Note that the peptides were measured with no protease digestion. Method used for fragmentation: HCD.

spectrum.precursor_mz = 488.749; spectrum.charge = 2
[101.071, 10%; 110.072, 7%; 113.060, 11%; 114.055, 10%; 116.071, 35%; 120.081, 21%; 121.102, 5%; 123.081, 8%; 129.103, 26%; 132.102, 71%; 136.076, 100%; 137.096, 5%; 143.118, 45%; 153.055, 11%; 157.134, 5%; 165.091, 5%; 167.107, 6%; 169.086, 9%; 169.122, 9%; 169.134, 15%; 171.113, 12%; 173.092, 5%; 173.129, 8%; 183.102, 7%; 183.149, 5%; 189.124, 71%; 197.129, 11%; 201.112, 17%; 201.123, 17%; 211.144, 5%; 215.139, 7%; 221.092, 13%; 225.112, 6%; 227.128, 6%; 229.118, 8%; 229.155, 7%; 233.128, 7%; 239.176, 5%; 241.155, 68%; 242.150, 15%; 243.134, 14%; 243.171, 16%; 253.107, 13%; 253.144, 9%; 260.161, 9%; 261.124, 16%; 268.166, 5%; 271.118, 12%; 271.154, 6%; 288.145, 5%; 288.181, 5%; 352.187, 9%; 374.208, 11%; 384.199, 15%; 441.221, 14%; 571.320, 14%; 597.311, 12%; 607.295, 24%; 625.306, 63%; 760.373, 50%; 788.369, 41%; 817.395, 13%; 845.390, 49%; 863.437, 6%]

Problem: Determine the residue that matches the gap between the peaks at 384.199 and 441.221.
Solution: Here the gap is 57.022, a match for glycine (G) with its residue mass of 57.021.

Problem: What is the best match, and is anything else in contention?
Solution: {"[Acetyl]-ANRGPSYGL": 0.99}

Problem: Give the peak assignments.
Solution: 114.055 b1; 132.102 y1; 136.076 immonium Y; 171.113 y2-H2O; 189.124 y2; 221.092 internal-YG; 261.124 b5-NH3^2; 352.187 y3; 384.199 b3; 441.221 b4; 597.311 a6; 607.295 b6-H2O; 625.306 b6; 760.373 a7; 788.369 b7; 817.395 a8; 845.390 b8; 863.437 y8